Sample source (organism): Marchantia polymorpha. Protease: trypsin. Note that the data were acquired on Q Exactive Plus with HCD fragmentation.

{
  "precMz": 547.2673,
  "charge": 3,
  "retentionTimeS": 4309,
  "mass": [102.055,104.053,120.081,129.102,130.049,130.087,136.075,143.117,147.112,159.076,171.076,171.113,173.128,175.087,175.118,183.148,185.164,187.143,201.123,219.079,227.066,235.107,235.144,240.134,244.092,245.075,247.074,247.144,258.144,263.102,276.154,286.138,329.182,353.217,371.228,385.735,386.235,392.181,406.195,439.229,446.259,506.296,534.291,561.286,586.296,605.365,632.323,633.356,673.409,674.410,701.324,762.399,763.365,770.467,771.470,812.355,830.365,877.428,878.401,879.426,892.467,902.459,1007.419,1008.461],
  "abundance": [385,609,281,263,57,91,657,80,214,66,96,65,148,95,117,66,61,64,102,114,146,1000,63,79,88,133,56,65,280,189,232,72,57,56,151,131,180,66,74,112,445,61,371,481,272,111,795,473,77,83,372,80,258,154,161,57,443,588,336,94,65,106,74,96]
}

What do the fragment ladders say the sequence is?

The neutral mass is 1638.780 Da for the 3+ precursor at m/z 547.2673.

With water plus a proton (19.018) as the starting point, the y ladder from the C-terminus reads:
y1 147.112: +128.094 = K
y2 276.154: +129.042 = E
y4 446.259: +170.105 = maybe A + V, or G + L/I; order not shown
y5 561.286: +115.027 = D
y6 632.323: +71.037 = A
y7 763.365: +131.042 = M
Subtracting the last y ion from MH+: 876.42 = unidentified residues

Reading the b ions from the N-terminus, with a proton (1.007) as the start:
b ion 371.228: +370.221 = unidentified residues
b ion 534.291: +163.063 = Y
b ion 633.356: +99.065 = V
b ion 762.399: +129.043 = E
b ion 877.428: +115.029 = D
b ion 1008.461: +131.033 = M

Reading, N- to C-terminus: {370.221}YVEDMAD{170.105}EK (unresolved stretches are given as masses).

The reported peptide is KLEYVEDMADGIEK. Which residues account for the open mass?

370.221 = KLE (calculated 370.222)
170.105 = GI (calculated 170.106)
The whole peptide comes to 1638.781 Da, against 1638.780 measured.

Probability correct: 99%
Identified fragments: y1+ at 147.112; y2+ at 276.154; y4+ at 446.259; y5+ at 561.286; y6+ at 632.323; y7+ at 763.365; b3+ at 371.228; b4+ at 534.291; b5+ at 633.356; b6+ at 762.399; b7+ at 877.428; b8+ at 1008.461; y1-H2O+ at 129.102; y1-NH3+ at 130.087; y2-H2O+ at 258.144; b3-H2O+ at 353.217; a4+ at 506.296; a5+ at 605.365; internal GI-CO at 143.117; internal GI at 171.113; internal DM-CO at 219.079; internal ED-H2O at 227.066; internal ADG at 244.092; internal ED at 245.075; internal DM at 247.074; internal DGI at 286.138; internal EYV at 392.181; internal LEY at 406.195; imm. E at 102.055; imm. M at 104.053; imm. Y at 136.075